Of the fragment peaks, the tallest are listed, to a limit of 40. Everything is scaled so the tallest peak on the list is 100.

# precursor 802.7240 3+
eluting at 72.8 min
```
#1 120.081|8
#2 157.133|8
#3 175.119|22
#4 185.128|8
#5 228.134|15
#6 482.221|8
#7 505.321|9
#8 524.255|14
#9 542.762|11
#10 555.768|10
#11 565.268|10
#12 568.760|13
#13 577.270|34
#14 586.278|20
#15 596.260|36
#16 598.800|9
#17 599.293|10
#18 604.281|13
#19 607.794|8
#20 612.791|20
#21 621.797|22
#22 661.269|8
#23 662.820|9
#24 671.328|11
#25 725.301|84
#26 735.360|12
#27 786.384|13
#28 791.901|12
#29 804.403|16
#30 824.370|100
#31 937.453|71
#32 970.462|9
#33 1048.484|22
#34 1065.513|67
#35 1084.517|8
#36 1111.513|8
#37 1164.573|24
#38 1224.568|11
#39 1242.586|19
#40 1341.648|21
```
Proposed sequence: ALSK(carb)HQDFNSAVQLVENFC(cam)R
Confidence: 85%
Alternative assignments: something else (15%)
Modifications: carbamylation on K4 and carbamidomethylation on C19
Elemental formula: C103H160N32O33S
Matched intensity: 86%
Cleavages seen: 12 of 19
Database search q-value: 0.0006
Protein match: Prothrombin (F2, P00734)
Protein's organism: Homo sapiens
Measured neutral mass: 2405.150 Da
Residues whose order the peaks leave open: A1-L2, S3-F8, F18-C19
Identified fragments: 824.370 y6+, 725.301 y5+, 937.453 y7+, 1065.513 y8+, 596.260 y4+, 577.270 b10-H2O++, 1164.573 y9+, 621.797 b11++, 1048.484 y8-NH3+, 175.119 y1+, 1341.648 b12+, 612.791 b11-H2O++, 586.278 b10++, 1242.586 b11+, 228.134 int(VQ), 524.255 y8-H2O++, 791.901 b14++, 735.360 b13++, 542.762 b9++, 671.328 b12++, 1224.568 b11-H2O+, 970.462 b8+, 662.820 b12-NH3++, 482.221 y3+, 157.133 a2+, 120.081 imm F, 1084.517 b9+, 185.128 b2+, 1111.513 y18++

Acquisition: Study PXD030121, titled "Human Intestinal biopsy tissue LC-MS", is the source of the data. The biological source of the sample is Homo sapiens. Sample details: material: colon biopsy tissue; clinical group: severe ulcerative colitis; treatment: none (no infliximab history). The protease used was trypsin. The measurements used Orbitrap Exploris 480 as the mass spectrometer and HCD for fragmentation.